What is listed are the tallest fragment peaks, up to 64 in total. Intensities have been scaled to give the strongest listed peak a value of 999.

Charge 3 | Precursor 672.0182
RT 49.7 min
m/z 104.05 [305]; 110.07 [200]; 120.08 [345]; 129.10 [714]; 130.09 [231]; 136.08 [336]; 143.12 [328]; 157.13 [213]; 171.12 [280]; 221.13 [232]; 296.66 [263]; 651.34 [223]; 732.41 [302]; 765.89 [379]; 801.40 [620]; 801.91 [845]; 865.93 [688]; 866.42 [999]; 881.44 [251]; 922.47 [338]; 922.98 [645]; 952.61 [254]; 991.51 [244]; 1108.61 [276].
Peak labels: 136.08 Y immonium | 143.12 a2 | 171.12 b2 | 732.41 y7 | 765.89 y14++ | 801.40 y15++ | 801.91 y15++ M+1 | 865.93 y16++ | 922.47 y17++ | 991.51 b10
Possible identities:
1) GLLEATEAALYQGISQATR with a sodium ion in place of a proton (+21.982 Da); the site is not settled - 40%
Precursor neutral mass: 2013.033 Da

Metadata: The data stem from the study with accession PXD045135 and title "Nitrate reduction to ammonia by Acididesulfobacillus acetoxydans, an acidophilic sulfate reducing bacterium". The origin of the sample is Acididesulfobacillus acetoxydans. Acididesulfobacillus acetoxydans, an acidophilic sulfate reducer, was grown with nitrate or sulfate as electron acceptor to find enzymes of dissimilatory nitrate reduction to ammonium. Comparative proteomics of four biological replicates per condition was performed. Sample conditions: strain: DSM 29876; material: cells; medium: anoxic basal medium with glycerol and yeast extract; time: mid-exponential phase; treatment: nitrate as electron acceptor (20 mM nitrate). Enzyme: trypsin. Data were collected with HCD fragmentation on Orbitrap Exploris 480.